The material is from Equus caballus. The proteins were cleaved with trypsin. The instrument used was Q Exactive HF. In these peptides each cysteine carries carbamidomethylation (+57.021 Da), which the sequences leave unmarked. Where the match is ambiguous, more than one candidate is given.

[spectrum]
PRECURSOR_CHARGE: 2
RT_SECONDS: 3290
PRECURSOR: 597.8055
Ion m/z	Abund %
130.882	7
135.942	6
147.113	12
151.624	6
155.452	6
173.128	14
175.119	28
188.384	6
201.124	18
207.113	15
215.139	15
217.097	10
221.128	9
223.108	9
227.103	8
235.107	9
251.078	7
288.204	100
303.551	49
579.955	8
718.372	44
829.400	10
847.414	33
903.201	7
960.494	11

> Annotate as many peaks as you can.
mz,ion
175.12,y1 +R
288.20,y2 +L
718.37,y6
847.41,y7 +E
960.49,y8 +L
235.11,b2 +FS
829.40,y7-H2O
217.10,b2-H2O
207.11,a2
173.13,SL-CO internal
201.12,SL internal

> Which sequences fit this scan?
FSLESEVDLR, near certain, 99%

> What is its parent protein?
Plasminogen activator inhibitor 1 (SERPINE1, F7DDC0), residues 301 to 310; number of other genes with the same peptide: 1.

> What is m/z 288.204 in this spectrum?
The signal at m/z 288.204 corresponds to y2, namely the last 2 residues (LR), charge 1+.

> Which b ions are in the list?
b2.

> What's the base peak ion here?
m/z 288.204 is assigned as y2, that is, the last 2 residues (LR), charge 1+.